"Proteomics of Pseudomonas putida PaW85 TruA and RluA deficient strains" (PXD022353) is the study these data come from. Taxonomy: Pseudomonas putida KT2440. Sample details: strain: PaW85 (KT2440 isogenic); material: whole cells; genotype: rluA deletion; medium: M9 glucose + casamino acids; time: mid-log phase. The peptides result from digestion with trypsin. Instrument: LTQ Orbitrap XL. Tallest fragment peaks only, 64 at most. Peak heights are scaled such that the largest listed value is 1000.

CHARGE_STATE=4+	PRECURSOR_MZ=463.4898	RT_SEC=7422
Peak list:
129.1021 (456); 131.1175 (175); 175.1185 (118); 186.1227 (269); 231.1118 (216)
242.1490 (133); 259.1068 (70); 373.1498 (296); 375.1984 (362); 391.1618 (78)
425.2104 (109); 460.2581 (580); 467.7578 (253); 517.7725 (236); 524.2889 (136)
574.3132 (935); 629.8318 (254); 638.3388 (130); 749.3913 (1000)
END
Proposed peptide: EFNVEANIGKPQVSYR (fairly confident, 90%)
Modifications: none
Theoretical neutral mass: 1849.9323 Da
Error: -1.2 ppm
Intensity explained: 46%
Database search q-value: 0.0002
Protein match: Elongation factor G 1 (fusA, Q88QN8)
Position in protein: 485-500
Species: Pseudomonas putida
Neutral mass: 1849.930 Da
Order not fixed by the main ion series: E1-N3, V4-I8, G9-K10, P11-Q12, S14-Y15
Explained peaks: 749.3913 -> y6, 375.1984 -> y6(2+), 373.1498 -> b3-H2O, 186.1227 -> int(GK), 467.7578 -> y8(2+), 524.2889 -> y4, 175.1185 -> y1, 425.2104 -> y3, 391.1618 -> b3, 259.1068 -> b2-H2O